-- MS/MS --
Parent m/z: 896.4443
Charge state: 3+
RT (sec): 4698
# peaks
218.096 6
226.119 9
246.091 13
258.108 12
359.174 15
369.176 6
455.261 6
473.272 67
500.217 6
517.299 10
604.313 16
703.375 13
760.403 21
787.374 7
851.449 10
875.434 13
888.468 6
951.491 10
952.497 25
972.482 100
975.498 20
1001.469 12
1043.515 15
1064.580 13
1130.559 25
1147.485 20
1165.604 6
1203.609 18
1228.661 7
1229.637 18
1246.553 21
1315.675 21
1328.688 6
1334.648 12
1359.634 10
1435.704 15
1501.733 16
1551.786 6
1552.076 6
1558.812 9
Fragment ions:
473.272 → y4
604.313 → y5
703.375 → y6
760.403 → y7
875.434 → y8
972.482 → y9
1043.515 → y10
1130.559 → y11
1229.637 → y12
1328.688 → y13
246.091 → b2
359.174 → b3
787.374 → b8
1147.485 → b12
1246.553 → b13
1359.634 → b14
455.261 → y4-H2O
500.217 → b5-NH3
218.096 → a2
226.119 → internal PQ
369.176 → internal PDGV
Assignment: NMITGAAQMDGGVLVVSAPDGVMPQTK
Reliability: 0.99
Modifications: none
Formula: C113H191N31O38S3
Calculated monoisotopic mass: 2686.3128 Da
Precursor mass error: -0.7 ppm
Explained intensity: 64%
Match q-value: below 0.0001
Protein match: Elongation factor Tu (tufA, A0A0B7GXP9)
Protein positions: 91-117
Precursor neutral mass: 2686.311 Da
Order not fixed by the main ion series: N1-M2, T4-Q8, M9-G12, P24-K27

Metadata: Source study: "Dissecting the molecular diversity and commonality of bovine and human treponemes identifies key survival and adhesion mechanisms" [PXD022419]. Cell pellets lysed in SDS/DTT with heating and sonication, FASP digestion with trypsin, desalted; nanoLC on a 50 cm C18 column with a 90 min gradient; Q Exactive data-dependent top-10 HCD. Experimental condition: organism: Treponema phagedenis; material: cell pellet. The peptides result from digestion with trypsin. The peptides were measured on Q Exactive.